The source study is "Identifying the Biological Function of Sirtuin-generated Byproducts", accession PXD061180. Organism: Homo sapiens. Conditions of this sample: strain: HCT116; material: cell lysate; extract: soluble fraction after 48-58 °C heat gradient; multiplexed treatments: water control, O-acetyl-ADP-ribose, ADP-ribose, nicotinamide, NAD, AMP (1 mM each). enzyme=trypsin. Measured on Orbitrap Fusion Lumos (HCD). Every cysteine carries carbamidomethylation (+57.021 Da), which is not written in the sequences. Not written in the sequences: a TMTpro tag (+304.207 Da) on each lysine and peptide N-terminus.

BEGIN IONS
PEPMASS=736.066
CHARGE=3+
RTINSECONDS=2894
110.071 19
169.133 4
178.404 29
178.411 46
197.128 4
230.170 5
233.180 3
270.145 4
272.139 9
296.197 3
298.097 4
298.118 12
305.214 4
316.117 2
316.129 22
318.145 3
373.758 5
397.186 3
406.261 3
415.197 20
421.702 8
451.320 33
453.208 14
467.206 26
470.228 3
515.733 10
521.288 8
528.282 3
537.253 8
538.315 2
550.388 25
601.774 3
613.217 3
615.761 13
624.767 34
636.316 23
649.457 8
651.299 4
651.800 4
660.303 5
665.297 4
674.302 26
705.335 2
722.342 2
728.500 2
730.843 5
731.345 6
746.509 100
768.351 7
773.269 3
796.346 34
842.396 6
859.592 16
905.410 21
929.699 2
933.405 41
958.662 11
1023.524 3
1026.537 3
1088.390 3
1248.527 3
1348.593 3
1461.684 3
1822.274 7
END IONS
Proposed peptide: TDDCHPW(+31.99)VLPVVK (very likely, 90%)
Theoretical neutral mass: 2205.1749 Da; Share of listed intensity explained: 73%; Bond coverage: 12 of 12; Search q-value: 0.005
Peak annotations:
110.07 → Imm-H
169.13 → internal-PV-28
197.13 → internal-PV
296.20 → internal-PVV
298.10 → internal-CH
305.21 → cleaved tag
316.13 → internal-PW(+31.99)
318.15 → internal-W(+31.99)V
373.76 → y4(2+)
406.26 → b1
415.20 → internal-PW(+31.99)V
451.32 → y1
467.21 → b5(2+)
515.73 → b6(2+)
521.29 → b2
528.28 → internal-PW(+31.99)VL
550.39 → y2
613.22 → internal-CHPW(+31.99)
615.76 → b7-18(2+)
624.77 → b7(2+)
636.32 → b3
649.46 → y3
665.30 → b8-18(2+)
674.30 → b8(2+)
728.50 → y4-18
730.84 → b9(2+)
731.35 → b9(2+) 13C
746.51 → y4
768.35 → a4
796.35 → b4
859.59 → y5
905.41 → a5
933.41 → b5
958.66 → y6
1248.53 → b7